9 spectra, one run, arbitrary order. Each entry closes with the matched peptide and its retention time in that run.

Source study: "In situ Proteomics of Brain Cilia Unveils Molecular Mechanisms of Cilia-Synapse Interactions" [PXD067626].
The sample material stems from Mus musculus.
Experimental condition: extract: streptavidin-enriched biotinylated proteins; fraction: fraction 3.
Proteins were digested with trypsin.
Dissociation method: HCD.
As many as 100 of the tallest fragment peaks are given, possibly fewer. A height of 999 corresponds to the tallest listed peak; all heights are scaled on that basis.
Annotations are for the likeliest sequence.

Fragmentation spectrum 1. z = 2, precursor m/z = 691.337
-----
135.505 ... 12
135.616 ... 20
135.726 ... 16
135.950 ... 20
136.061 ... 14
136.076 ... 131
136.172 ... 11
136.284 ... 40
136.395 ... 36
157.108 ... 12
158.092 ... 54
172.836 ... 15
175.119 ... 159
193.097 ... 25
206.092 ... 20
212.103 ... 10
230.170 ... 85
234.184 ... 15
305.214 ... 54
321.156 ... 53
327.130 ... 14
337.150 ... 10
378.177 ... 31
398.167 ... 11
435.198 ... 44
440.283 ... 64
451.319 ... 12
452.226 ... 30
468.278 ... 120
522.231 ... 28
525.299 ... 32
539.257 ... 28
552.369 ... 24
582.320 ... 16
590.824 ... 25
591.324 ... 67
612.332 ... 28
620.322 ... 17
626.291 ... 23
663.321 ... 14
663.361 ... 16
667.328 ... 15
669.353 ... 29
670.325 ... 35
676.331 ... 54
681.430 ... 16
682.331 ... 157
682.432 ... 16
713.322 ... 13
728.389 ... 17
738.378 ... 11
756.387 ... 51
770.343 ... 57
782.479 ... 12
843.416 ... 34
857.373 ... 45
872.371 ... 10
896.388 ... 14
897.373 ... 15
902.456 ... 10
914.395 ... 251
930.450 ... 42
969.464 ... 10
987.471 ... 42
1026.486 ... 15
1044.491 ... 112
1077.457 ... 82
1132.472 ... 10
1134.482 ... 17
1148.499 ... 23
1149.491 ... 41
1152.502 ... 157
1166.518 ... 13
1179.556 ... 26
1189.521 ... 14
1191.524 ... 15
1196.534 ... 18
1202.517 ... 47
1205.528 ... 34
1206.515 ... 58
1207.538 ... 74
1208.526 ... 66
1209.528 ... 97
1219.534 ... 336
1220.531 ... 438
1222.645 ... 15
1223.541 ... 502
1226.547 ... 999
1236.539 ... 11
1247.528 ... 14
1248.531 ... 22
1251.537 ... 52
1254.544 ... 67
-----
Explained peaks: y1 at 175.119, y4 at 452.226, y5 at 539.257, y6 at 626.291, y7 at 713.322, y8 at 770.343, y9 at 857.373, y10 at 914.395, b1 at 468.278, b2 at 525.299, b3 at 612.332, b4 at 669.353, b5 at 756.387, b6 at 843.416, b7 at 930.450, b8 at 987.471, b9 at 1044.491, y1-H2O at 157.108, y1-NH3 at 158.092, y2-NH3 at 321.156, y3-NH3 at 378.177, y4-NH3 at 435.198, y5-NH3 at 522.231, y10-H2O at 896.388, y10-NH3 at 897.373, b5-H2O at 738.378, b8-H2O at 969.464, b9-H2O at 1026.486, a1 at 440.283, a5 at 728.389, a7 at 902.456, prec-H2O++ at 682.331, imm(Y) at 136.076, cleaved tag at 305.214
Peptide: (+304.21)-YGSGSSSGGYR
P(correct): 0.99
Elution time: 12.4 minutes

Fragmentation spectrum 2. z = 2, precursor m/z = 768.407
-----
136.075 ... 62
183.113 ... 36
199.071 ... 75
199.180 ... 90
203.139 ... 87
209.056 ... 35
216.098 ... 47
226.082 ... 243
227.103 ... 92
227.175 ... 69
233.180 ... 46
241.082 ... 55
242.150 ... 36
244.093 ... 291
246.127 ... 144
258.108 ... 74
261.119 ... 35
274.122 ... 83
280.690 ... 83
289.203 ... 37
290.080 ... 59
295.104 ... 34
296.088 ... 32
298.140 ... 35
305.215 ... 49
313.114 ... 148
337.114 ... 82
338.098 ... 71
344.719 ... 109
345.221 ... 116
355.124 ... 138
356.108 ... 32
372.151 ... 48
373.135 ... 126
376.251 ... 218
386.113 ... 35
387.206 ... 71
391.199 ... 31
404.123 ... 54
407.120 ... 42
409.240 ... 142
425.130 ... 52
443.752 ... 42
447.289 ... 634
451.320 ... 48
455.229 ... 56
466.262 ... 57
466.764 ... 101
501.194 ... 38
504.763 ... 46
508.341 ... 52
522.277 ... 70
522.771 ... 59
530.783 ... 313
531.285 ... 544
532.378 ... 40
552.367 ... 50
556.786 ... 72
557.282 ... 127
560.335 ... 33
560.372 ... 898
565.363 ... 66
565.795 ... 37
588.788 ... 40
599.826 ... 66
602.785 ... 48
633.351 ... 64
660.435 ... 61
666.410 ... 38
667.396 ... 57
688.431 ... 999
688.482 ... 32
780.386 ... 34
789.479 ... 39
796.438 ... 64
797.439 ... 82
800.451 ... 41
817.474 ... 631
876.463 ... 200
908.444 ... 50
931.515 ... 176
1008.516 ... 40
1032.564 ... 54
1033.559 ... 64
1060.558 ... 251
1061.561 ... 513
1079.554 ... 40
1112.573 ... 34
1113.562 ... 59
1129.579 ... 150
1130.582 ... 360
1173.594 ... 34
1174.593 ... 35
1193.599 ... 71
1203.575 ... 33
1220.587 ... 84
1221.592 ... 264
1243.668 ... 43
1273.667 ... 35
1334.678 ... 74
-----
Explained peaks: y2 at 203.139, b1 at 376.251, b2 at 447.289, b3 at 560.372, b4 at 688.431, b5 at 817.474, b6 at 931.515, b7 at 1060.558, b8 at 1220.587, b5-NH3 at 800.451, a3 at 532.378, a4 at 660.435, a5 at 789.479, a7 at 1032.564, internal ENE-H2O at 355.124, internal QEN at 372.151, internal ENE at 373.135, internal NEC(+57.02)-H2O at 386.113, internal C(+57.02)LL at 387.206, internal NEC(+57.02) at 404.123, internal QENE at 501.194, cleaved tag at 305.215, a7 isotope at 1033.559
Peptide: (+304.21)-AALQENEC(+57.02)LLA
P(correct): 0.99
Elution time: 63.1 minutes

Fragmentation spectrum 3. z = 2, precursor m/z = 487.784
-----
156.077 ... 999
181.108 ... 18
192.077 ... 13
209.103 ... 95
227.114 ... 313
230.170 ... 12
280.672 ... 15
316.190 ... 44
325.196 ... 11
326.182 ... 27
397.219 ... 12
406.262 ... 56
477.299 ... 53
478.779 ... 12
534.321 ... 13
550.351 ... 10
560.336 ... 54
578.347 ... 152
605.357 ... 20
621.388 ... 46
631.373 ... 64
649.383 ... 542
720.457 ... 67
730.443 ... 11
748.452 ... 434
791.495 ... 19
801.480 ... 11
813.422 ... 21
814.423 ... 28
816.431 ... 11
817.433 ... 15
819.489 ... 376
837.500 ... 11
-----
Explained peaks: y1 at 156.077, y2 at 227.114, y3 at 326.182, y4 at 397.219, b1 at 406.262, b2 at 477.299, b3 at 578.347, b4 at 649.383, b5 at 748.452, b6 at 819.489, y2-H2O at 209.103, b3-H2O at 560.336, b4-H2O at 631.373, b5-H2O at 730.443, b6-H2O at 801.480, a3 at 550.351, a4 at 621.388, a5 at 720.457, a6 at 791.495, prec-H2O++ at 478.779
Peptide: (+304.21)-TATAVAH
P(correct): 0.99
Elution time: 9.8 minutes

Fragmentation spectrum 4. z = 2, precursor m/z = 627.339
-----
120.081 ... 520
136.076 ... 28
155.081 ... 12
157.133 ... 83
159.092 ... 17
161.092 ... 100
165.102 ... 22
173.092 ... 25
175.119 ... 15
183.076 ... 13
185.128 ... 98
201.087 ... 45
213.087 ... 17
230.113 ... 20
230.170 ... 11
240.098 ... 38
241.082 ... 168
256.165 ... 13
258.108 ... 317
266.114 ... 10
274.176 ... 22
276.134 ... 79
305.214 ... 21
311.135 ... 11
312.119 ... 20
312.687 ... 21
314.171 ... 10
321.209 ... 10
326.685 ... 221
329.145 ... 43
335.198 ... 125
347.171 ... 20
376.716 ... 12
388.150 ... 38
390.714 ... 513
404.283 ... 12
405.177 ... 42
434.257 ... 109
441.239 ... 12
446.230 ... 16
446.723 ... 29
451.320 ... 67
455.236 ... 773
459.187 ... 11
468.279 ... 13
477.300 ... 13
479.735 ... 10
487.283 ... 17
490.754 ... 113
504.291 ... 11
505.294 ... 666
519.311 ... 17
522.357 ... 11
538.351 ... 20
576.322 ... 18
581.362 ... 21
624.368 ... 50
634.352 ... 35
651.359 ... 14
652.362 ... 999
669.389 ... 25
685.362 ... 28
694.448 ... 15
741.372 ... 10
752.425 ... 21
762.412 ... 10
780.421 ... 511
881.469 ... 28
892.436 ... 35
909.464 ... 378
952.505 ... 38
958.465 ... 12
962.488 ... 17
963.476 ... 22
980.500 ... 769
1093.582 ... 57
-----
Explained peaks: y2 at 161.092, y3 at 274.176, b1 at 434.257, b2 at 505.294, b3 at 652.362, b4 at 780.421, b5 at 909.464, b6 at 980.500, b7 at 1093.582, y3-H2O at 256.165, b2-H2O at 487.283, b3-H2O at 634.352, b4-H2O at 762.412, b5-NH3 at 892.436, b6-H2O at 962.488, b6-NH3 at 963.476, a2 at 477.300, a3 at 624.368, a4 at 752.425, a5 at 881.469, a6 at 952.505, internal AL-CO at 157.133, internal EA-CO at 173.092, internal EA-H2O at 183.076, internal AL at 185.128, internal EA at 201.087, internal QE-CO at 230.113, internal QE-H2O at 240.098, internal QE at 258.108, internal FQ at 276.134, internal QEA-H2O at 311.135, internal EAL at 314.171, internal QEA at 329.145, internal AFQ at 347.171, internal FQE at 405.177, imm(F) at 120.081, cleaved tag at 305.214
Peptide: (+304.21)-EAFQEALAA
P(correct): 0.99
Elution time: 61.8 minutes

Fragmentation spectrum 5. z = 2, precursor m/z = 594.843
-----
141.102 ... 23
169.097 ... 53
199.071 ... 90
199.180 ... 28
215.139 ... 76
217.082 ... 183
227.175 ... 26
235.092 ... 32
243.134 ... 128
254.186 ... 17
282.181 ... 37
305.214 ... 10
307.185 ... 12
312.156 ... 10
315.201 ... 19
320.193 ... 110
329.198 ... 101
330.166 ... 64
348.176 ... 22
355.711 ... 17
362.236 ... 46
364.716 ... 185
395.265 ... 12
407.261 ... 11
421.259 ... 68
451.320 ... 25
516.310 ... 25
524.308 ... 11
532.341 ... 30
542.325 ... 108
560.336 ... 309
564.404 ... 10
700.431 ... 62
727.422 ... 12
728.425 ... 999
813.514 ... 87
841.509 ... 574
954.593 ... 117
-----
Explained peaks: y2 at 235.092, y3 at 348.176, b1 at 362.236, b3 at 560.336, b5 at 728.425, b6 at 841.509, b7 at 954.593, y2-H2O at 217.082, y3-H2O at 330.166, b3-H2O at 542.325, a3 at 532.341, a5 at 700.431, a6 at 813.514, internal PA-CO at 141.102, internal PA at 169.097, internal IL-CO at 199.180, internal LE-CO at 215.139, internal IL at 227.175, internal LE at 243.134, internal PAI at 282.181, internal PAIL at 395.265, internal PAILE at 524.308, cleaved tag at 305.214
Peptide: (+304.21)-GPTPAILES
P(correct): 0.99
Elution time: 53.6 minutes

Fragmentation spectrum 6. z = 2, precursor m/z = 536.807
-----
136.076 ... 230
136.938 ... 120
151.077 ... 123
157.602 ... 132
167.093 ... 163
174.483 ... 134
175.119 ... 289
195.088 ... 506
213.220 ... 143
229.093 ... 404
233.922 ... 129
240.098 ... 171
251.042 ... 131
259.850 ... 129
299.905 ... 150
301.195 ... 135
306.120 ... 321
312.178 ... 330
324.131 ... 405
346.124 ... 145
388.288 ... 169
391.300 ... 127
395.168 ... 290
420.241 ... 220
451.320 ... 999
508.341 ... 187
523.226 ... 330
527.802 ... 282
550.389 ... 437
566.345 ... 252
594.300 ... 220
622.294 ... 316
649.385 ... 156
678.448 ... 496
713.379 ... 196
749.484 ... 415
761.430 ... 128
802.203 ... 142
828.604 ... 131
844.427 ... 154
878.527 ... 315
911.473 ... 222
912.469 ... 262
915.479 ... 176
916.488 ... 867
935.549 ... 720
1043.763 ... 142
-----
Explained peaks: y1 at 451.320, y2 at 550.389, y3 at 678.448, y4 at 749.484, y5 at 878.527, y6 at 935.549, b2 at 195.088, b3 at 324.131, b4 at 395.168, b5 at 523.226, b6 at 622.294, b3-H2O at 306.120, a2 at 167.093, a6 at 594.300, prec-H2O++ at 527.802
Peptide: HGEAQVK(+304.21)
P(correct): 0.99
Elution time: 7.8 minutes

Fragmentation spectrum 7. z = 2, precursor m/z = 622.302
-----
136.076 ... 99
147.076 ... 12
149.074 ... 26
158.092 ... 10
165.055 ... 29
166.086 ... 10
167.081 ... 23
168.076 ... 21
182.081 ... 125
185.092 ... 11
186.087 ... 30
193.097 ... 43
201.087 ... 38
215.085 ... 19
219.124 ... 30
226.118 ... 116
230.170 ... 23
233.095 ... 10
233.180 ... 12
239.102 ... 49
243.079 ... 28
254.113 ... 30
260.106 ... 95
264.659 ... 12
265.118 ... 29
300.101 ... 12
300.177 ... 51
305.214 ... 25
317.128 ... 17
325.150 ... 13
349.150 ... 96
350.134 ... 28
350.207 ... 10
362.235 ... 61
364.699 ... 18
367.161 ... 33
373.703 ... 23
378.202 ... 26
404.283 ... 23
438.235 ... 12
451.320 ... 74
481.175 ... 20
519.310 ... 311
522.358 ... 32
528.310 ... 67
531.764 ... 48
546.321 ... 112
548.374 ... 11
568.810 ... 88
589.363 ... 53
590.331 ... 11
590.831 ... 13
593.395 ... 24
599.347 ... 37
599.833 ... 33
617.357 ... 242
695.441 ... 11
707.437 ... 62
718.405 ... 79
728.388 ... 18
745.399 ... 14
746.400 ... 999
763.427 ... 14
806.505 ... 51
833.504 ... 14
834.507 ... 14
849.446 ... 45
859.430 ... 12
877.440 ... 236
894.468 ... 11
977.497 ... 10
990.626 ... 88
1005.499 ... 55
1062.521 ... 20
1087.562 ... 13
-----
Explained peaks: y1 at 182.081, y2 at 239.102, y3 at 367.161, b1 at 362.235, b3 at 546.321, b4 at 617.357, b5 at 746.400, b6 at 877.440, b7 at 1005.499, b8 at 1062.521, y3-H2O at 349.150, y3-NH3 at 350.134, y4-NH3 at 481.175, b3-H2O at 528.310, b4-H2O at 599.347, b5-H2O at 728.388, b6-H2O at 859.430, a4 at 589.363, a5 at 718.405, a6 at 849.446, internal QG-CO at 158.092, internal PS-H2O at 167.081, internal PS at 185.092, internal QG at 186.087, internal AE at 201.087, internal MQ at 260.106, internal MQG at 317.128, imm(Y) at 136.076, cleaved tag at 305.214
Peptide: (+304.21)-GPSAEMQGY
P(correct): 0.99
Elution time: 33.9 minutes

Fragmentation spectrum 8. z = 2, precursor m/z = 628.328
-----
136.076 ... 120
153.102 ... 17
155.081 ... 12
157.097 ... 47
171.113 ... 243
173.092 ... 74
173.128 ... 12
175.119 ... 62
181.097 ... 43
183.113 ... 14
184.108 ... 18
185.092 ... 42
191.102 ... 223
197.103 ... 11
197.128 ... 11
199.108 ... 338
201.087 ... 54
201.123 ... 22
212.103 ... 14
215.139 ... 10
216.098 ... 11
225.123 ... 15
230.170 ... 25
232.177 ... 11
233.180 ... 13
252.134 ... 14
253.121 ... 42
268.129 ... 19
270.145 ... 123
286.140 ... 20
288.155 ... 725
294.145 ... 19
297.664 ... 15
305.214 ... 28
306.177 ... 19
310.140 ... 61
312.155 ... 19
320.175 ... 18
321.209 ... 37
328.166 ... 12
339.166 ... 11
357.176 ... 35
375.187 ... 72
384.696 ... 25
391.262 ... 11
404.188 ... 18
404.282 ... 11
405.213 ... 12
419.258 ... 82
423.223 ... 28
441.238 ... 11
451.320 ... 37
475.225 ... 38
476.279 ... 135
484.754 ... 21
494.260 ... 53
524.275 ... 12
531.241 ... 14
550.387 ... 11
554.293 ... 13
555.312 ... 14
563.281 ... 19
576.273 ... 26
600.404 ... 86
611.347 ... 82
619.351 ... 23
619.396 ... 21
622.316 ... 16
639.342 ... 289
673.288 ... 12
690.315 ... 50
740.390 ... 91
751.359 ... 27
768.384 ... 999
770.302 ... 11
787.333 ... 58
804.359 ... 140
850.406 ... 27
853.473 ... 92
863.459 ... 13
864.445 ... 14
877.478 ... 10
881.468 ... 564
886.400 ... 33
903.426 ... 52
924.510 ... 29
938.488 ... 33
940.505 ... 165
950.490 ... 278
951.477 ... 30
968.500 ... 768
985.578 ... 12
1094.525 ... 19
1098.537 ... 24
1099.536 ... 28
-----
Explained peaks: y2 at 191.102, y3 at 288.155, y4 at 375.187, b1 at 419.258, b2 at 476.279, b3 at 639.342, b4 at 768.384, b5 at 881.468, b6 at 968.500, y2-H2O at 173.092, y3-H2O at 270.145, y4-H2O at 357.176, b3-NH3 at 622.316, b4-NH3 at 751.359, b5-H2O at 863.459, b5-NH3 at 864.445, b6-H2O at 950.490, b6-NH3 at 951.477, a1 at 391.262, a3 at 611.347, a4 at 740.390, a5 at 853.473, a6 at 940.505, internal SP-CO at 157.097, internal PT-CO at 171.113, internal LS-CO at 173.128, internal PT-H2O at 181.097, internal LS-H2O at 183.113, internal SP at 185.092, internal PT at 199.108, internal LS at 201.123, internal SPT-H2O at 268.129, internal SPT at 286.140, imm(Y) at 136.076, cleaved tag at 305.214
Peptide: (+304.21)-NGYELSPTA
P(correct): 0.99
Elution time: 39.0 minutes

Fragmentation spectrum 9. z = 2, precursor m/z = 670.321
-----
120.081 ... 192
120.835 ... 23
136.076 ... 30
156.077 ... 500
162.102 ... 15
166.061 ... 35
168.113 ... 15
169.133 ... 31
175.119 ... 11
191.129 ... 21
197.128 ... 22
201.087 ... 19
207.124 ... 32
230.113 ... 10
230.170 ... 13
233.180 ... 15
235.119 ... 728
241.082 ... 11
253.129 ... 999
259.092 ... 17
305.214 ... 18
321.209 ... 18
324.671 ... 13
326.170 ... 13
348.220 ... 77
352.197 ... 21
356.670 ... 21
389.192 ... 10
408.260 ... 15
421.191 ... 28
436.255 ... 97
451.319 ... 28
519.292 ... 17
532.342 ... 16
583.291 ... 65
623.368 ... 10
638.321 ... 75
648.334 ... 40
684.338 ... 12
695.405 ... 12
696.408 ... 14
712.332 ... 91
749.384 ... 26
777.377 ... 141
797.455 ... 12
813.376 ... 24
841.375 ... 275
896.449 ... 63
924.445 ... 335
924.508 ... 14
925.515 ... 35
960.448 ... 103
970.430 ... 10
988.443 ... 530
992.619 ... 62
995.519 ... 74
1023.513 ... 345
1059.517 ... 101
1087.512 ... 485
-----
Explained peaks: y1 at 156.077, y2 at 253.129, y3 at 352.197, b1 at 436.255, b2 at 583.291, b3 at 712.332, b4 at 841.375, b5 at 988.443, b6 at 1087.512, y2-H2O at 235.119, b2-CH4SO at 519.292, b3-CH4SO at 648.334, b4-CH4SO at 777.377, b5-CH4SO at 924.445, b5-H2O at 970.430, b6-CH4SO at 1023.513, a1 at 408.260, a3 at 684.338, a4 at 813.376, a5 at 960.448, a6 at 1059.517, prec-CH4SO++ at 638.321, internal VP-CO at 169.133, internal VP at 197.128, internal EE-H2O at 241.082, internal EE at 259.092, imm(F) at 120.081, cleaved tag at 305.214
Peptide: (+304.21)-MM(+15.99)EEFVPH
P(correct): 0.95
Elution time: 46.5 minutes